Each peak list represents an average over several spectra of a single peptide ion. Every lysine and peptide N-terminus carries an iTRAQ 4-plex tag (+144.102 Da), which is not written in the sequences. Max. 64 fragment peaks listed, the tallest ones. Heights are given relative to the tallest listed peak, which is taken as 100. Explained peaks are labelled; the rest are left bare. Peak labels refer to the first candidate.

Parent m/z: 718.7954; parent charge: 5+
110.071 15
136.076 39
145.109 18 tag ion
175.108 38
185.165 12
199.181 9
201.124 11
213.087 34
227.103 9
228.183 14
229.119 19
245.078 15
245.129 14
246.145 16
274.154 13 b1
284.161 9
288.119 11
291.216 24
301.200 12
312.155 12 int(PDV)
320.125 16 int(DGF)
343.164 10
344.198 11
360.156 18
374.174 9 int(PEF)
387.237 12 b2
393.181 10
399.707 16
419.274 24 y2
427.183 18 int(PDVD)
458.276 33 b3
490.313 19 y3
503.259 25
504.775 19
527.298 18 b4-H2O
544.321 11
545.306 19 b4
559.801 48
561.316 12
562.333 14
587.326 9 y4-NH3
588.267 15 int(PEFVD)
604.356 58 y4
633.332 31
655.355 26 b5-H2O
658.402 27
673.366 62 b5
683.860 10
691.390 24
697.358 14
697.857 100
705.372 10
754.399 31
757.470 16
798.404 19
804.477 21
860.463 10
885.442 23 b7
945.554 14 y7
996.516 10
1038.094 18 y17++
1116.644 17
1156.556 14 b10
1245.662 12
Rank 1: ELASQPDVDGFLVGGASLKPEFVDIINAKQ, probability 0.90
Intensity explained: 35%
Order taken from the database: P6-D7, V8-G10, F11-V13, G14-V23, D24-I26, K29-Q30

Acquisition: Organism: Plasmodium falciparum. Method used for fragmentation: HCD.